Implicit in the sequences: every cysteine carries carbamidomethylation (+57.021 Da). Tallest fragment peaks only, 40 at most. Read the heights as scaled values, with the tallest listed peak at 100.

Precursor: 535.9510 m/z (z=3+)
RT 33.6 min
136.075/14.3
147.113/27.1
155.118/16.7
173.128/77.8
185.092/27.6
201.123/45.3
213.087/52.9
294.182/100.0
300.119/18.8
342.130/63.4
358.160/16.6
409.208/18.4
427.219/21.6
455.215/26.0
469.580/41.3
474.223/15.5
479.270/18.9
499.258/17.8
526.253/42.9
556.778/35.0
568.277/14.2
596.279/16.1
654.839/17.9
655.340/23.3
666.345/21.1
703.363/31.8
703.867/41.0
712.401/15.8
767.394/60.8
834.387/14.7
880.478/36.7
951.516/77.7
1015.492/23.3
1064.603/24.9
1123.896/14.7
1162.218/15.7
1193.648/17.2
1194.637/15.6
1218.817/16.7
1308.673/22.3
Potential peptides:
1. LSPDEIALTEKDFK [99%]
Modifications: none | Calculated monoisotopic mass: 1604.8298 Da | Error: +0.9 ppm | Share of listed intensity explained: 74% | Backbone bonds with an ion: 11 of 13 | Measured neutral mass: 1604.831 Da | Order taken from the database: L1-S2, E10-K11
Peak annotations: y2 (294.18), a2 (173.13), y8 (951.52), int. PDE (342.13), y6 (767.39), int. PD (213.09), b2 (201.12), int. PDEIA (526.25), y12 2+ isotope (703.87), y7 (880.48), y12 2+ (703.36), int. SP (185.09), y1 (147.11), int. PDEI (455.22), y9 (1064.60), b6 (655.34), y11 (1308.67), y5 (666.35), int. SPD (300.12), y3 (409.21), y11 2+ (654.84), y10 (1193.65), int. DEI (358.16), int. TEKD (474.22)

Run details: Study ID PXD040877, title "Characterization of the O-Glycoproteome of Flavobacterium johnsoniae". Sample origin: Flavobacterium johnsoniae UW101. Digested with trypsin. Mass spectrometer used: Orbitrap Fusion Lumos.